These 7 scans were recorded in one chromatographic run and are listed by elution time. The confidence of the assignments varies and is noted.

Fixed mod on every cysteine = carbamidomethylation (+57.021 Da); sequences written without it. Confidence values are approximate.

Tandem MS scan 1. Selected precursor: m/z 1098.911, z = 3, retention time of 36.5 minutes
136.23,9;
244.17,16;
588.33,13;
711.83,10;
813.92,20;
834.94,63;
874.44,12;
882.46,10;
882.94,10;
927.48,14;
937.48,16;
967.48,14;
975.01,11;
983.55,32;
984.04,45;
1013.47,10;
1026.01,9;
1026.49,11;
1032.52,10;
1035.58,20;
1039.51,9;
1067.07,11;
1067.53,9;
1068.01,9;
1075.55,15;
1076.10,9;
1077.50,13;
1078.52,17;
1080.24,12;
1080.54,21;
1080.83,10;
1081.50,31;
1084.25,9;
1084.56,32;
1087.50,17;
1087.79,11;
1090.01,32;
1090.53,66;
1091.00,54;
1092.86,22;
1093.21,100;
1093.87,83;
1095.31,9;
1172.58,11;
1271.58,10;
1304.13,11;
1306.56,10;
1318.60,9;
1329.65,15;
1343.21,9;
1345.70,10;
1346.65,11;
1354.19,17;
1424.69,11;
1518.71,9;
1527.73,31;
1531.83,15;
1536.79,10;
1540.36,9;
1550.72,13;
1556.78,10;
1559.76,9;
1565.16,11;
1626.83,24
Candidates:
* RASAGPAPGPVVTAEGLHPSLPSPTGNSTPLGSSK (possible)
Precursor neutral mass: 3293.711 Da
Peak assignments: 588.33 (y6); 1329.65 (y14); 1626.83 (y17); 813.92 (y17²⁺); 882.46 (y18²⁺); 967.48 (y20²⁺); 1067.53 (y22²⁺); 1531.83 (b17); 834.94 (b18²⁺); 983.55 (b21²⁺); 1075.55 (b23²⁺); 1354.19 (b29²⁺); 975.01 (b21-NH3²⁺); 1067.07 (b23-NH3²⁺); 1345.70 (b29-NH3²⁺)

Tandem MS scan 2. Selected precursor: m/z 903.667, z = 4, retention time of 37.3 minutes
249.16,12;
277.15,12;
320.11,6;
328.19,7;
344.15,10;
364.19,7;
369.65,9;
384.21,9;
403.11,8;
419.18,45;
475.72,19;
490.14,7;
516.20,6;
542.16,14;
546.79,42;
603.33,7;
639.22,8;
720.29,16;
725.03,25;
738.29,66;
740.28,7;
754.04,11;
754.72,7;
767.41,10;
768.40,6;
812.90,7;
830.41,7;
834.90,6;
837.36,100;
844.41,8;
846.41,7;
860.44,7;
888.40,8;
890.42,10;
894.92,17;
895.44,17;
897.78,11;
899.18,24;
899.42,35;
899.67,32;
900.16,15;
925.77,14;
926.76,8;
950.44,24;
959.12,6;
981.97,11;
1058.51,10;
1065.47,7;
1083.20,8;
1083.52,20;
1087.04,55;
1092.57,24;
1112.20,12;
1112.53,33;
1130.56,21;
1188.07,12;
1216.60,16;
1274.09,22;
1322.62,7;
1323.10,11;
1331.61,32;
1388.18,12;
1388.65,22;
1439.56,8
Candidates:
* HCEDPVVIDDGDSPLDQEQEQLPVEPHSDLAK (probable)
Modifications: only the fixed ones
Elemental formula: C152H235N41O59S
Bond coverage: 15 of 31
Precursor neutral mass: 3610.639 Da
Order not shown by the fragments: H1-D4, P14-L15, D16-Q17, E18-Q21, P23-E25, P26-K32
Peak assignments: 767.41 (y7); 384.21 (y7²⁺); 1092.57 (y10); 546.79 (y10²⁺); 603.33 (y11²⁺); 860.44 (y15²⁺); 981.97 (y17²⁺); 1087.04 (y19²⁺); 725.03 (y19³⁺); 1130.56 (y20²⁺); 754.04 (y20³⁺); 1188.07 (y21²⁺); 1216.60 (y22²⁺); 1274.09 (y23²⁺); 1331.61 (y24²⁺); 925.77 (y25³⁺); 542.16 (b4); 639.22 (b5); 320.11 (b5²⁺); 738.29 (b6); 369.65 (b6²⁺); 837.36 (b7); 419.18 (b7²⁺); 950.44 (b8); 475.72 (b8²⁺); 1065.47 (b9); 1439.56 (b13); 720.29 (b13²⁺); 1322.62 (y24-H2O²⁺); 1323.10 (y24-NH3²⁺); 899.18 (prec-H2O⁴⁺); 899.42 (prec-NH3⁴⁺); 328.19 (VID internal); 344.15 (IDD internal); 403.11 (DDGD internal); 899.67 (prec-NH3⁴⁺ M+1)

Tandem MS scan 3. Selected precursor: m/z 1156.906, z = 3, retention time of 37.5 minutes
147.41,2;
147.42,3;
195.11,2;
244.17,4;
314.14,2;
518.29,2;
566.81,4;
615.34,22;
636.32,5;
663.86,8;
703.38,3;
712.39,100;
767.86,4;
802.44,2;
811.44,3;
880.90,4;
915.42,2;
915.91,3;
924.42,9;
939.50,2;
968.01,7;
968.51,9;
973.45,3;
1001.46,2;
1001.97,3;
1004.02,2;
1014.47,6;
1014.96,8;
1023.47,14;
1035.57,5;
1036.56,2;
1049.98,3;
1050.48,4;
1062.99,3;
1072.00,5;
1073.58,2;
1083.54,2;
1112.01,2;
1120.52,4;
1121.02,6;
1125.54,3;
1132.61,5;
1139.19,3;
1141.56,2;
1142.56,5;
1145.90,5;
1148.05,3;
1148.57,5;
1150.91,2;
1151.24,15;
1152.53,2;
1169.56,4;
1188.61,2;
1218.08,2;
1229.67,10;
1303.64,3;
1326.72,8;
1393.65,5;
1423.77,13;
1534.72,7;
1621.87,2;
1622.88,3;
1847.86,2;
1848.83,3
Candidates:
* NHRVEPLNIDDCAPESPTPPPPPPPVGWGTPK (probable)
Modifications: only the fixed ones
Elemental formula: C155H234N42O47S
Bond coverage: 13 of 31
Precursor neutral mass: 3467.696 Da
Order not shown by the fragments: N1-E5, P6-I9, C12-A13, P14-E15, P17-T18, P23-T30, P31-K32
Peak assignments: 244.17 (y2); 1035.57 (y10); 518.29 (y10²⁺); 1132.61 (y11); 566.81 (y11²⁺); 1229.67 (y12); 615.34 (y12²⁺); 1326.72 (y13); 663.86 (y13²⁺); 1423.77 (y14); 712.39 (y14²⁺); 1621.87 (y16); 811.44 (y16²⁺); 968.01 (y19²⁺); 1083.54 (y21²⁺); 636.32 (b5); 1073.58 (b9); 1188.61 (b10); 1303.64 (b11); 1534.72 (b13); 767.86 (b13²⁺); 880.90 (b15²⁺); 924.42 (b16²⁺); 1023.47 (b18²⁺); 1072.00 (b19²⁺); 1120.52 (b20²⁺); 703.38 (y14-H2O²⁺); 802.44 (y16-H2O²⁺); 915.42 (b16-H2O²⁺); 915.91 (b16-NH3²⁺); 1014.47 (b18-H2O²⁺); 1014.96 (b18-NH3²⁺); 1062.99 (b19-H2O²⁺); 1112.01 (b20-NH3²⁺); 1150.91 (prec-H2O³⁺); 1151.24 (prec-NH3³⁺); 195.11 (PP internal); 314.14 (PES internal); 968.51 (y19²⁺ M+1); 1121.02 (b20²⁺ M+1); 1622.88 (y16 M+1)

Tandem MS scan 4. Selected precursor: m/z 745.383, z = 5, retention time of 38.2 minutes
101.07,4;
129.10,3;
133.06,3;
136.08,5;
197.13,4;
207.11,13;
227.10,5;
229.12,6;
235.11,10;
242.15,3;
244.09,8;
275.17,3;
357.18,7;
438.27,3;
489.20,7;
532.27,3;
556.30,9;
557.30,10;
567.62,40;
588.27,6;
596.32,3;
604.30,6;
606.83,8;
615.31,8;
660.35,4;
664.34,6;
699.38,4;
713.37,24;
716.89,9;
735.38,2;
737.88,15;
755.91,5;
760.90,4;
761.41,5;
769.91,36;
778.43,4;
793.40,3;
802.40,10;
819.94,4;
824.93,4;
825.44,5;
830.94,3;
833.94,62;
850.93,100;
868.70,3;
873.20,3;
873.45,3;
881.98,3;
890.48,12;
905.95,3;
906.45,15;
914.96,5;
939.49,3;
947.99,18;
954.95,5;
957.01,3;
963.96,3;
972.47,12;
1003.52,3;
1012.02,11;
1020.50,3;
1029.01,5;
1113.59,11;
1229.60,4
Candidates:
* AYLGPHPASPHTPVIQIDQPEFDVPLKQDQEQK (probable)
Modifications: none
Elemental formula: C168H256N44O52
Bond coverage: 15 of 32
Precursor neutral mass: 3721.879 Da
Order not shown by the fragments: A1-Y2, L3-T12, P13-V14, P25-D29, Q30-E31, Q32-K33
Peak assignments: 275.17 (y2); 532.27 (y4); 1113.59 (y9); 557.30 (y9²⁺); 606.83 (y10²⁺); 664.34 (y11²⁺); 737.88 (y12²⁺); 802.40 (y13²⁺); 850.93 (y14²⁺); 567.62 (y14³⁺); 914.96 (y15²⁺); 972.47 (y16²⁺); 1029.01 (y17²⁺); 235.11 (b2); 1229.60 (b12); 615.31 (b12²⁺); 713.37 (b14²⁺); 769.91 (b15²⁺); 833.94 (b16²⁺); 556.30 (b16³⁺); 890.48 (b17²⁺); 947.99 (b18²⁺); 1012.02 (b19²⁺); 129.10 (y1-H2O); 793.40 (y13-H2O²⁺); 905.95 (y15-H2O²⁺); 906.45 (y15-NH3²⁺); 963.96 (y16-NH3²⁺); 1020.50 (y17-NH3²⁺); 760.90 (b15-H2O²⁺); 824.93 (b16-H2O²⁺); 939.49 (b18-NH3²⁺); 1003.52 (b19-NH3²⁺); 207.11 (a2); 197.13 (PV internal); 227.10 (PE internal); 229.12 (ID internal); 242.15 (IQ internal); 244.09 (DQ internal); 357.18 (QID internal); 438.27 (PVIQ internal); 489.20 (PEFD internal); 588.27 (PEFDV internal); 101.07 (immonium Q); 136.08 (immonium Y); 761.41 (b15-H2O²⁺ M+1); 825.44 (b16-H2O²⁺ M+1)

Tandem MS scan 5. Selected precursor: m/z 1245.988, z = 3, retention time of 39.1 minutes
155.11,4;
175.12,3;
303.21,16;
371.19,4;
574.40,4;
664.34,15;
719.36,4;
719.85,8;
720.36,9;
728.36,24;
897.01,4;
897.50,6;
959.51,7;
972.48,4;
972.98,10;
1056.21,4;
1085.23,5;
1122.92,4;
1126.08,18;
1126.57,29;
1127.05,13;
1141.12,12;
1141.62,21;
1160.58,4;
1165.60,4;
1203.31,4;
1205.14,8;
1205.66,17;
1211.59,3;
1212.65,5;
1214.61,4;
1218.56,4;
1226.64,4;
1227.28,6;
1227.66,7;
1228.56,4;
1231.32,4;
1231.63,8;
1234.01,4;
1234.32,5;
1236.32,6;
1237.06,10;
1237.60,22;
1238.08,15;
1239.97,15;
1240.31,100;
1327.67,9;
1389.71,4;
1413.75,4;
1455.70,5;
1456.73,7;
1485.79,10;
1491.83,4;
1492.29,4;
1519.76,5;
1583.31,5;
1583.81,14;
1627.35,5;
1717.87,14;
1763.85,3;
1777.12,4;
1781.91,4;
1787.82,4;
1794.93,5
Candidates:
* EIQISPSPKPHASLPPLPLYDQPPSSPYPSPDKR (probable)
Modifications: none
Elemental formula: C171H263N43O51
Bond coverage: 9 of 33
Precursor neutral mass: 3734.942 Da
Order not shown by the fragments: E1-Q3, I4-S5, P6-L14, P15-L17, P18-D21, P23-S26, P27-D32
Peak assignments: 175.12 (y1); 303.21 (y2); 959.51 (y8); 1327.67 (y12); 664.34 (y12²⁺); 1455.70 (y13); 728.36 (y13²⁺); 972.48 (y17²⁺); 1126.08 (y20²⁺); 1583.31 (y29²⁺); 371.19 (b3); 1485.79 (b14); 897.01 (b17²⁺); 1141.12 (b21²⁺); 1205.14 (b22²⁺); 719.36 (y13-H2O²⁺); 719.85 (y13-NH3²⁺); 1794.93 (y33-H2O²⁺); 1239.97 (prec-H2O³⁺); 1240.31 (prec-NH3³⁺); 720.36 (y13-NH3²⁺ M+1); 1141.62 (b21²⁺ M+1); 1583.81 (y29²⁺ M+1)

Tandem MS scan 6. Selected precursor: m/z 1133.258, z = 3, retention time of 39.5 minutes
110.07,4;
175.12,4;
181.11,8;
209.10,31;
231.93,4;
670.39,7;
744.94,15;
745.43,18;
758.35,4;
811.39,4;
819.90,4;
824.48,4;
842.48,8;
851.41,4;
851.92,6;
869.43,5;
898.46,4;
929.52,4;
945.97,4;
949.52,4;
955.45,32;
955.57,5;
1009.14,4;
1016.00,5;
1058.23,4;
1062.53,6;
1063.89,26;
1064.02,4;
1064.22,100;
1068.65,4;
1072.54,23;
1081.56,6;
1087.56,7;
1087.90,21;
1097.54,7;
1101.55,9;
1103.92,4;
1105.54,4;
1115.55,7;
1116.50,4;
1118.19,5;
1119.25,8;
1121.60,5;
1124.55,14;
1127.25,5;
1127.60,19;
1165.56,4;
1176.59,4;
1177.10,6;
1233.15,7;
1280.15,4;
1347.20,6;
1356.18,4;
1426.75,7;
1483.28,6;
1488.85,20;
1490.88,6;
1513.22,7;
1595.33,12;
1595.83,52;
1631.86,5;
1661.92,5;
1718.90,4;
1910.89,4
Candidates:
* HAPQLSALDLSHCAHVGDPSVHLLTAPTSPLR (probable)
Modifications: only the fixed ones
Elemental formula: C148H237N45O45S
Bond coverage: 12 of 31
Precursor neutral mass: 3396.752 Da
Order not shown by the fragments: H1-A2, P3-A7, L8-D9, S11-H15, G17-D18, P19-H22, T25-A26, P27-L31
Peak assignments: 175.12 (y1); 670.39 (y6); 842.48 (y8); 955.57 (y9); 1068.65 (y10); 1488.85 (y14); 744.94 (y14²⁺); 1176.59 (y22²⁺); 1233.15 (y23²⁺); 1347.20 (y25²⁺); 1595.33 (y30²⁺); 1063.89 (y30³⁺); 209.10 (b2); 819.90 (b15²⁺); 869.43 (b16²⁺); 955.45 (b18²⁺); 1165.56 (b22²⁺); 824.48 (y8-H2O); 1124.55 (y21-NH3²⁺); 811.39 (b15-NH3²⁺); 1356.18 (b26-NH3²⁺); 181.11 (a2); 1127.25 (prec-H2O³⁺); 1127.60 (prec-NH3³⁺); 110.07 (immonium H)

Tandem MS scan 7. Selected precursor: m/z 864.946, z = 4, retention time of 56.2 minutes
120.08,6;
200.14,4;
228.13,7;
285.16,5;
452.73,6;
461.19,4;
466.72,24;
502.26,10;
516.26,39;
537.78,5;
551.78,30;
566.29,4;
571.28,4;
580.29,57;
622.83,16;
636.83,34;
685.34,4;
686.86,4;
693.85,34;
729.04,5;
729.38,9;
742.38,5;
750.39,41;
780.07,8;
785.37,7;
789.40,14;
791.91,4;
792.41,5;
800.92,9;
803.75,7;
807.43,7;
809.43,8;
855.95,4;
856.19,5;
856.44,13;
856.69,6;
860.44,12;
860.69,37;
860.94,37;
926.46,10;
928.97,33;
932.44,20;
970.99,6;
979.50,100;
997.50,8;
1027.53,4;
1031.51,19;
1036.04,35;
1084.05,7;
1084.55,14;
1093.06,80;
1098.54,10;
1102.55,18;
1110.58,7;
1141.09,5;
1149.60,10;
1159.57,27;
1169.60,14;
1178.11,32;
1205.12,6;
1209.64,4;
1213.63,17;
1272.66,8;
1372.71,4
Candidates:
* SCGRPGGLFVAGINLTENLQYVLAHPSESLEK (confident)
Modifications: only the fixed ones
Elemental formula: C152H242N42O48S
Bond coverage: 17 of 31
Precursor neutral mass: 3455.755 Da
Order not shown by the fragments: S1-R4, P5-L8, E17-N18, L19-Q20, P26-K32
Peak assignments: 789.40 (y7); 926.46 (y8); 997.50 (y9); 1110.58 (y10); 1209.64 (y11); 1372.71 (y12); 686.86 (y12²⁺); 807.43 (y14²⁺); 928.97 (y16²⁺); 979.50 (y17²⁺); 1036.04 (y18²⁺); 1093.06 (y19²⁺); 729.04 (y19³⁺); 1149.60 (y20²⁺); 1178.11 (y21²⁺); 1213.63 (y22²⁺); 809.43 (y22³⁺); 461.19 (b4); 785.37 (b8); 932.44 (b9); 466.72 (b9²⁺); 1031.51 (b10); 516.26 (b10²⁺); 1102.55 (b11); 551.78 (b11²⁺); 1159.57 (b12); 580.29 (b12²⁺); 1272.66 (b13); 636.83 (b13²⁺); 693.85 (b14²⁺); 750.39 (b15²⁺); 800.92 (b16²⁺); 742.38 (y13-NH3²⁺); 970.99 (y17-NH3²⁺); 1027.53 (y18-NH3²⁺); 1084.05 (y19-H2O²⁺); 1141.09 (y20-NH3²⁺); 1169.60 (y21-NH3²⁺); 1205.12 (y22-NH3²⁺); 571.28 (b12-H2O²⁺); 685.34 (b14-NH3²⁺); 791.91 (b16-H2O²⁺); 792.41 (b16-NH3²⁺); 856.44 (b17-H2O²⁺); 860.44 (prec-H2O⁴⁺); 860.69 (prec-NH3⁴⁺); 200.14 (IN-CO internal); 228.13 (IN internal); 285.16 (GIN internal); 120.08 (immonium F); 729.38 (y19³⁺ M+1); 860.94 (prec-NH3⁴⁺ M+1); 1084.55 (y19-H2O²⁺ M+1)

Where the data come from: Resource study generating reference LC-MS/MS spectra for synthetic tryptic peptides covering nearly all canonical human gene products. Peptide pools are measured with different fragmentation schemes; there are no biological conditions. Conditions of this sample: run type: standard. Fragmentation | HCD. The sample consists of synthetic peptides.